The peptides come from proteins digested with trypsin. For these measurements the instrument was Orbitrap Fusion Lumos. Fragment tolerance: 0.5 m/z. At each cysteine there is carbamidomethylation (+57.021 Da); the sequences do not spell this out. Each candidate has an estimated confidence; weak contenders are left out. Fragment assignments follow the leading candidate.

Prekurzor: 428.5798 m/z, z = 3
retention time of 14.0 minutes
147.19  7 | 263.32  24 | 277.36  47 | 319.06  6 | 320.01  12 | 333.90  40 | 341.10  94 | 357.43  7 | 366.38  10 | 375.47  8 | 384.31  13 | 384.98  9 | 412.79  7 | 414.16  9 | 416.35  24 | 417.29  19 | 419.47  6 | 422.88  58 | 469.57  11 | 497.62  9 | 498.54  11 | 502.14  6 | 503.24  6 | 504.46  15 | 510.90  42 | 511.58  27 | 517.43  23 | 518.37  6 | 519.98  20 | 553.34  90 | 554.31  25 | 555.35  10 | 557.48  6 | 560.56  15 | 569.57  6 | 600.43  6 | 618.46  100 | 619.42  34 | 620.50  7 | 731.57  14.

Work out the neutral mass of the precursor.
1282.718 Da, from (m/z − 1.00728) × 3.

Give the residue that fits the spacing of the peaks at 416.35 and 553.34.
Gap: 136.99 | Match: histidine (H) | Residue mass: 137.06

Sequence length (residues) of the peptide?
Peptide length = 11 residues.

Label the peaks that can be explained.
147.19 y1 | 517.43 y5 | 618.46 y6 | 731.57 y7 | 366.38 y7++ | 416.35 b3 | 553.34 b4 | 277.36 b4++ | 333.90 b5++ | 384.31 b6++ | 412.79 b7++ | 469.57 b8++ | 519.98 b9++ | 569.57 b10++ | 600.43 y6-H2O | 357.43 y7-H2O++ | 375.47 b6-H2O++ | 510.90 b9-H2O++ | 560.56 b10-H2O++ | 422.88 precursor-H2O+++ | 518.37 y5 iso1 | 554.31 b4 iso1 | 619.42 y6 iso1

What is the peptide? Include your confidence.
RMQHITGLTVK (99%)

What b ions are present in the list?
b3, b4, b5, b6, b7, b8, b9 and b10.